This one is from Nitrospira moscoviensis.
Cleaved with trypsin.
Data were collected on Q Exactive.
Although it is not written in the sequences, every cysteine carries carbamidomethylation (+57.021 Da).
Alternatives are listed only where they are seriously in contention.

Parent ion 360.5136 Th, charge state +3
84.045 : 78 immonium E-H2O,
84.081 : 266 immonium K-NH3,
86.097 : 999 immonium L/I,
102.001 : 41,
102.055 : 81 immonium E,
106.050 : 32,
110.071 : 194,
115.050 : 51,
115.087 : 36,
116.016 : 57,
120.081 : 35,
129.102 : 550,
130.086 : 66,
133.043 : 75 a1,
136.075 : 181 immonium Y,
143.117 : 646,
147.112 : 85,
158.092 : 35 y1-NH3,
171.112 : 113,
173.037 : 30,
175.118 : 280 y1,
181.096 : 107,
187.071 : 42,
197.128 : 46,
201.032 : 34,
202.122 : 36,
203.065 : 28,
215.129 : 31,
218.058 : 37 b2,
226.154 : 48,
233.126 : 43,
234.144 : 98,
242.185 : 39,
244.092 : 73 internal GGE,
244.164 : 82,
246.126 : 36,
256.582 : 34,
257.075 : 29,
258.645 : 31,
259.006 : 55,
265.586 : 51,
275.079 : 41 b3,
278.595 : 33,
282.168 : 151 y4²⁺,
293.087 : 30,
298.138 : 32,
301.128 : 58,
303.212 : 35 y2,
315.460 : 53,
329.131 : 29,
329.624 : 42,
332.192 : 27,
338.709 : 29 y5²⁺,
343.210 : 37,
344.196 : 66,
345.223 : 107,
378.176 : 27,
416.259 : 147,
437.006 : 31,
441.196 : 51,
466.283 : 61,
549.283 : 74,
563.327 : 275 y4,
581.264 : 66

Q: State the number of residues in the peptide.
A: 9 residues in total.

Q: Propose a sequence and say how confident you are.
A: CGGEIPYKR
P(correct): 99%

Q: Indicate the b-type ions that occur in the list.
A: b2 and b3.

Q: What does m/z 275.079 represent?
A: The ion observed at m/z 275.079 is b3. It represents the first 3 residues (CGG), charge 1+.

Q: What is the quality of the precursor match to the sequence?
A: Theory gives m/z 360.5149; the error is then -3.7 ppm.

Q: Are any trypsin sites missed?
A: Cleavage did not occur after K8; the total is 1.